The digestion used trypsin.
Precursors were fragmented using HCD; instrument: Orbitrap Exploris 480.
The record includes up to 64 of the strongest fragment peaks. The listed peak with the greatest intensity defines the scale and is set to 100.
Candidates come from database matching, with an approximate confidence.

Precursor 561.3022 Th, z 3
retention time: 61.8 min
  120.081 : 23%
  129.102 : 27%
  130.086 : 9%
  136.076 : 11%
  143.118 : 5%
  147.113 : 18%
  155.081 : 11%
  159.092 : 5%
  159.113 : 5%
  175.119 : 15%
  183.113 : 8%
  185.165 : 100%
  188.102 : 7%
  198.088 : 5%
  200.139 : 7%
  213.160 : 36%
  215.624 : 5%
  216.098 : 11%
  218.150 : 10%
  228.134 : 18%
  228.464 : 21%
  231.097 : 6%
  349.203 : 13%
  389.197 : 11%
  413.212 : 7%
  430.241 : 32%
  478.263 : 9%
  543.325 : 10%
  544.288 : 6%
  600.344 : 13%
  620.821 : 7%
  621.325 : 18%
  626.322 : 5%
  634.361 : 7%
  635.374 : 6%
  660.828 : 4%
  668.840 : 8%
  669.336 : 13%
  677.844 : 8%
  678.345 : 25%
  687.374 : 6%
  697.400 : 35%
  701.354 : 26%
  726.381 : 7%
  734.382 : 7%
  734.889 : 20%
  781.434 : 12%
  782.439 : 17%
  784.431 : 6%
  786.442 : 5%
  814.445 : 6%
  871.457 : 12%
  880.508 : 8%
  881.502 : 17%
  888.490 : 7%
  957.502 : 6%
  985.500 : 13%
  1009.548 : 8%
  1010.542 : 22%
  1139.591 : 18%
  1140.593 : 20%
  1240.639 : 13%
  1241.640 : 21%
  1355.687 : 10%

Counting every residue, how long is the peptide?
Length: 16 residues.

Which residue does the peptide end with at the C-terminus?
Arginine, written R.

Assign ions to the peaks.
175.119 y1 +R, 430.241 y4 +PGT, 215.624 y4^2, 543.325 y5 +L, 600.344 y6 +G, 697.400 y7 +P, 349.203 y7^2, 701.354 b6, 814.445 b7 +L, 871.457 b8 +G, 985.500 b9 +N, 413.212 y4-NH3, 626.322 b5-H2O, 786.442 a7, 957.502 a9, 228.134 internal VAG, 159.092 imm. W

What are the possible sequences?
RWMVAGLGNPGLPGTR
Confidence: 0.99
Looks chimeric with: LVINTEEVFRPYAK, 3+, precursor 560.31. Ions: 147.113 y1, 213.160 b2, 218.150 y2, 478.263 y4, 781.434 y6, 880.508 y7, 1009.548 y8